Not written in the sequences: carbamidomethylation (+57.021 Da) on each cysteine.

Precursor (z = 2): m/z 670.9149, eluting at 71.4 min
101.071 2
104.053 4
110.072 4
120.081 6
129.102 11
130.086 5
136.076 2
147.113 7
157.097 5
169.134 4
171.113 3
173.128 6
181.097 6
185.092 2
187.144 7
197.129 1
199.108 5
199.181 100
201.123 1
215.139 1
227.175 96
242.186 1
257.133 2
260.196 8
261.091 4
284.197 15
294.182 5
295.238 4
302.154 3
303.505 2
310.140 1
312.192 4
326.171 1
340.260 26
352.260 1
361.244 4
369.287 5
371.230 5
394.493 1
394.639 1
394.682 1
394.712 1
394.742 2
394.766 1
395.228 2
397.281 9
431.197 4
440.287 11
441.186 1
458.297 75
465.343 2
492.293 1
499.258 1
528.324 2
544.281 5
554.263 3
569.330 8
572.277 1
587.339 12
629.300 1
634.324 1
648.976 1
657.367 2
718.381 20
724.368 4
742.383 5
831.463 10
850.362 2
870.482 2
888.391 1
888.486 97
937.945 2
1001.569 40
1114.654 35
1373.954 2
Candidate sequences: {"LILIGLMEPTIK": 0.99}
Modified residues: none
Calculated mass: 1339.8149 Da
Error: +0.3 ppm
Matched intensity: 86%
Measured neutral mass: 1339.815 Da
Order taken from the database: none
Peak assignments: 104.053 [Imm-M], 129.102 [y1-H2O+], 130.086 [y1-NH3+], 147.113 [y1+], 171.113 [IG internal], 181.097 [PT-H2O internal], 187.144 [TI-CO internal], 197.129 [TI-H2O internal], 199.108 [PT internal], 199.181 [a2+], 215.139 [TI internal], 227.175 [b2+], 242.186 [y2-H2O+], 260.196 [y2+], 261.091 [ME internal], 284.197 [LIG internal], 294.182 [PTI-H2O internal], 302.154 [GLM internal], 312.192 [PTI internal], 340.260 [b3+], 361.244 [y3+], 397.281 [ILIG internal], 431.197 [GLME internal], 440.287 [y4-H2O+], 458.297 [y4+], 569.330 [y5-H2O+], 587.339 [y5+], 718.381 [y6+], 831.463 [y7+], 870.482 [y8-H2O+], 888.486 [y8+], 1001.569 [y9+], 1114.654 [y10+]

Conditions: The sample originates from Schistosoma mansoni. Experimental condition: material: esophageal fragment; time: adult, 45 days after mouse infection. Proteins were cut into peptides with trypsin.